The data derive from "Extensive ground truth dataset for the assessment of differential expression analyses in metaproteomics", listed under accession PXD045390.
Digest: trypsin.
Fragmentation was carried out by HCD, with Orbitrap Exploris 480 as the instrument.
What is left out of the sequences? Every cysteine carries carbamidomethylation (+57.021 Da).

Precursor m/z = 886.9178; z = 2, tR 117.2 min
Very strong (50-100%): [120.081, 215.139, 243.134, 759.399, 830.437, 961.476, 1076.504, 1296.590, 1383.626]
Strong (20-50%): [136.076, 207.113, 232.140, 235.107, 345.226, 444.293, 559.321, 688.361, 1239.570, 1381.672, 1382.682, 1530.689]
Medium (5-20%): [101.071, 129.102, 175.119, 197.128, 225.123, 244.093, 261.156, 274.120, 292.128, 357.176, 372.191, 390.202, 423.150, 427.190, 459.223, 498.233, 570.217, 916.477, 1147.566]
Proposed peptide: ELFSGYDMAAEDVLGR
Assignment confidence: highly likely
Precursor error: +7.0 ppm | Share of listed intensity explained: 85% | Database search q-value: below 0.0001 | Precursor neutral mass: 1771.821 Da | Order taken from the database: E1-L2
Annotation: [(120.081, "imm. F"), (136.076, "imm. Y"), (175.119, "y1"), (207.113, "internal FS-CO"), (215.139, "a2"), (225.123, "b2-H2O"), (232.140, "y2"), (235.107, "internal FS"), (243.134, "b2"), (274.120, "internal MAA"), (292.128, "internal FSG"), (345.226, "y3"), (372.191, "b3-H2O"), (390.202, "b3"), (423.150, "internal SGYD"), (444.293, "y4"), (459.223, "b4-H2O"), (559.321, "y5"), (688.361, "y6"), (759.399, "y7"), (830.437, "y8"), (961.476, "y9"), (1076.504, "y10"), (1239.570, "y11"), (1296.590, "y12"), (1383.626, "y13"), (1530.689, "y14")]